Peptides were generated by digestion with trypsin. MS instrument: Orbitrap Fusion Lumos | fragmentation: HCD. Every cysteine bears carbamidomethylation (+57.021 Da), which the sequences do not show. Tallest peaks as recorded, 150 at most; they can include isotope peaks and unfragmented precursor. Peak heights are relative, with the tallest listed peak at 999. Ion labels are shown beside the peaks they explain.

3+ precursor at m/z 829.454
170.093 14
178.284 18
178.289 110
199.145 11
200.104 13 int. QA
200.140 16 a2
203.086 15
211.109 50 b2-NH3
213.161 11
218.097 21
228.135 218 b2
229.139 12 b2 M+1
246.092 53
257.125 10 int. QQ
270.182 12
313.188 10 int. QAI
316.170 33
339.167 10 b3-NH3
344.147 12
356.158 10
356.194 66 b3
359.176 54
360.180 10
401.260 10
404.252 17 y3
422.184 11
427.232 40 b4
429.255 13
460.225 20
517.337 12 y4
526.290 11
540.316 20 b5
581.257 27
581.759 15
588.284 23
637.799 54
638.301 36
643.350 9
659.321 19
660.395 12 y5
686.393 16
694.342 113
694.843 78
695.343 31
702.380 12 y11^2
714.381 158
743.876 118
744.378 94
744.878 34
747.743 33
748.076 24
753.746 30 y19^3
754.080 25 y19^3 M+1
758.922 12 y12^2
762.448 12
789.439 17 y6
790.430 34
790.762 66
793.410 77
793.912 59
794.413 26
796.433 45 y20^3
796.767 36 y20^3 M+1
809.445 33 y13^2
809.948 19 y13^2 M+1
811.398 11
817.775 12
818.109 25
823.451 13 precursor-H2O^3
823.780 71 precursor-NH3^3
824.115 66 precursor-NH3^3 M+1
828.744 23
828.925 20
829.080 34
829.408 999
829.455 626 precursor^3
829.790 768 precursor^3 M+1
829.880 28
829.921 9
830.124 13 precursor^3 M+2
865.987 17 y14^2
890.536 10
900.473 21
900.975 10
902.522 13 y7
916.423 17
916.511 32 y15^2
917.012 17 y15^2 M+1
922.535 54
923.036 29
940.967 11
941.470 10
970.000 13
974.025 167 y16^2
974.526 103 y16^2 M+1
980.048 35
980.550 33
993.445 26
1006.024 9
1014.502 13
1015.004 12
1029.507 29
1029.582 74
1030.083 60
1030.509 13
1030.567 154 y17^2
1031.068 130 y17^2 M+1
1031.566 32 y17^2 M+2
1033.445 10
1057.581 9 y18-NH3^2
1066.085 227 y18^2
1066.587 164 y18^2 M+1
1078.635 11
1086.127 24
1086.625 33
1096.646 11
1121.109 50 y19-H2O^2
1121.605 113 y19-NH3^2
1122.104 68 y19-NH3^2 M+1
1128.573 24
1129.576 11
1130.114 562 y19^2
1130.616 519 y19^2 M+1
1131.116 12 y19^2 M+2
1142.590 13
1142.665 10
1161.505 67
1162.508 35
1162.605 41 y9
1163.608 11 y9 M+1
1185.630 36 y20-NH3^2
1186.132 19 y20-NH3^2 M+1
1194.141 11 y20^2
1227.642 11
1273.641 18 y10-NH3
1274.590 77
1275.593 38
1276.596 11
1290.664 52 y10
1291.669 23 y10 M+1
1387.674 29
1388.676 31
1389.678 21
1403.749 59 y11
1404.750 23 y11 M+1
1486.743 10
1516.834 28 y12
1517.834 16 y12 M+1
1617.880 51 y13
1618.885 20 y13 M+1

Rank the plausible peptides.
1. VQQAIDTITLLQMEIEE(me)LKEK: 0.85